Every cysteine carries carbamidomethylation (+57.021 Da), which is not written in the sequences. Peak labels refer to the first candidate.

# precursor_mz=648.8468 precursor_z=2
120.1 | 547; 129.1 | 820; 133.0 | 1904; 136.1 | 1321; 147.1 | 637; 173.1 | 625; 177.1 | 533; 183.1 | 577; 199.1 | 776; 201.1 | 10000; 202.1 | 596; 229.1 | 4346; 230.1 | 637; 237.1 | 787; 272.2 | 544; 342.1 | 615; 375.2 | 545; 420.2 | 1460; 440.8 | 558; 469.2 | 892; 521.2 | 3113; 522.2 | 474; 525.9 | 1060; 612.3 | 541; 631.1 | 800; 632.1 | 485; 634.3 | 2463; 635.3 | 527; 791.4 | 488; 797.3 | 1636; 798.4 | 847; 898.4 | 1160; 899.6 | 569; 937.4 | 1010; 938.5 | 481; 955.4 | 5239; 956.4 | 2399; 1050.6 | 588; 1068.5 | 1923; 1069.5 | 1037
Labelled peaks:
mz,ion
147.1,y1
420.2,y3
521.2,y4
634.3,y5
797.3,y6
898.4,y7
955.4,y8
1068.5,y9
229.1,b2
342.1,b3
129.1,y1-H2O
440.8,y7-H2O++
937.4,y8-H2O
469.2,y8-H2O++
1050.6,y9-H2O
525.9,y9-H2O++
201.1,a2
136.1,immonium Y
522.2,y4 iso1
798.4,y6 iso1
899.6,y7 iso1
956.4,y8 iso1
1069.5,y9 iso1
Candidate: DILGTYITCLK (99%)
Mods: only the fixed ones | Formula: C58H97N13O18S | Monoisotopic mass: 1295.6795 Da | Mass error: -0.4 ppm | Share of listed intensity explained: 79% | Observed mass: 1295.679 Da

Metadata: Derived from Plasmodium berghei anka. The sample: strain: ANKA. The fragment scans are low resolution (about ±0.5 m/z).